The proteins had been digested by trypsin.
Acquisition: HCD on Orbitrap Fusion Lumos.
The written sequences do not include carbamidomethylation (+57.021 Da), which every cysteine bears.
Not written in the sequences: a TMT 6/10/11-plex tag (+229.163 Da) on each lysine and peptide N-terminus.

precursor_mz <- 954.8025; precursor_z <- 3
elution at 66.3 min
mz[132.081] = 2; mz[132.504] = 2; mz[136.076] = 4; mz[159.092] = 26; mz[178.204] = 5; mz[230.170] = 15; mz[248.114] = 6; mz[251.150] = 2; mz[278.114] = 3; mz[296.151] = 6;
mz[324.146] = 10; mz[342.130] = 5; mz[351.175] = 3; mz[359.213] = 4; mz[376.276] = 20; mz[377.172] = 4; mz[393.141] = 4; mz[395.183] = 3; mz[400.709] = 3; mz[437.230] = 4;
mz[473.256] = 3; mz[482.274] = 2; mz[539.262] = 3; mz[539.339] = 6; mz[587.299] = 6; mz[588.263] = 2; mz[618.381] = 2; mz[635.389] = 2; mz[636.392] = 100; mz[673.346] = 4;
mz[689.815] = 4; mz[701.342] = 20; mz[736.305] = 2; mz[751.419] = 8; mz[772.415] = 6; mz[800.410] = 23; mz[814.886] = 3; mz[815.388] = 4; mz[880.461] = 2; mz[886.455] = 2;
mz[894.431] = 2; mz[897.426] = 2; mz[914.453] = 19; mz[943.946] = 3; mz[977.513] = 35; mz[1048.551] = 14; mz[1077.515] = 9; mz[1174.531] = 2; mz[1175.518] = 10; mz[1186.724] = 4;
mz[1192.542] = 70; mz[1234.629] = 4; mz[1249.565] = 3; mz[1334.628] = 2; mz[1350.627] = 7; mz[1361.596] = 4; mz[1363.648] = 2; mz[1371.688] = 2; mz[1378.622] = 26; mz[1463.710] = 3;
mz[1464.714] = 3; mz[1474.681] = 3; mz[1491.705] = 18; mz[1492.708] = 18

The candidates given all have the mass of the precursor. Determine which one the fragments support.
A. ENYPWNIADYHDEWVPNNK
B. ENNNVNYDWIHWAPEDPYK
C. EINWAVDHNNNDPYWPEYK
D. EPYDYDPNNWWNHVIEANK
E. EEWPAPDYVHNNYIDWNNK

Answer: B
Counting the matched b and y ions gives 3 for A, 20 for B, 4 for C, 3 for D and 2 for E.

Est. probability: 99%
Explained peaks: 136.076: Imm-Y; 159.092: Imm-W; 230.170: cleaved tag; 251.150: int(IH); 278.114: int(NY); 296.151: int(HW-CO); 324.146: int(HW); 342.130: int(PED); 359.213: b1; 376.276: y1; 393.141: int(NYD); 395.183: int(HWA); 437.230: int(WIH); 473.256: b2; 539.339: y2; 587.299: b3; 618.381: y3-H2O; 636.392: y3; 673.346: a4; 701.342: b4; 751.419: y4; 772.415: a5; 800.410: b5; 814.886: b11²⁺; 815.388: b11²⁺ M+1; 880.461: y5; 886.455: a6; 897.426: b6-NH3; 914.453: b6; 977.513: y6; 1048.551: y7; 1077.515: b7; 1174.531: b8-H2O; 1175.518: b8-NH3; 1192.542: b8; 1234.629: y8; 1350.627: a9; 1361.596: b9-NH3; 1371.688: y9; 1378.622: b9; 1463.710: a10; 1464.714: a10 M+1; 1474.681: b10-NH3; 1491.705: b10; 1492.708: b10 M+1